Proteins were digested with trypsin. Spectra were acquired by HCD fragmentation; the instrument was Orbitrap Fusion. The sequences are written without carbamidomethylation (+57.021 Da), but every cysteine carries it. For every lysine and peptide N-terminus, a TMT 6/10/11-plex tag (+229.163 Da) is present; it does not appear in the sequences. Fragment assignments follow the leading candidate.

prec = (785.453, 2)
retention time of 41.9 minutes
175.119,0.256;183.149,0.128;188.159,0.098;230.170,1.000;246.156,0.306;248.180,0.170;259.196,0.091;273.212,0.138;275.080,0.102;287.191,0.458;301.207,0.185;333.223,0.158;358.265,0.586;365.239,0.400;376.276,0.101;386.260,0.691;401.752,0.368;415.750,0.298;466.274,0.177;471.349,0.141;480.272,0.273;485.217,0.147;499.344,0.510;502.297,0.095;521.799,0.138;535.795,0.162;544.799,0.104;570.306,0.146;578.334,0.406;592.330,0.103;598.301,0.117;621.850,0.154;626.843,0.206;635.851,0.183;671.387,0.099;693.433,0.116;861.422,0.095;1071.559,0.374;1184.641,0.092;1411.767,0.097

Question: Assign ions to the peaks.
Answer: [(175.12, "y1 +R"), (246.16, "y2 +A"), (861.42, "y8"), (1071.56, "y10 +PL"), (1184.64, "y11 +I"), (287.19, "b1 +G"), (386.26, "b2 +V"), (499.34, "b3 +I"), (259.20, "a1"), (358.27, "a2"), (471.35, "a3"), (275.08, "internal GGC"), (485.22, "internal PLGGC"), (598.30, "internal PLGGCL"), (230.17, "intact tag")]

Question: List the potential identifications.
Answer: GVIPLGGCLVEAR (firm, 99%)

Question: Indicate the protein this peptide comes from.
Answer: Pleckstrin homology domain-containing family D member 1 (Plekhd1, B1WBU8), residues 82 to 94.

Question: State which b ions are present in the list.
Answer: b1, b2 and b3.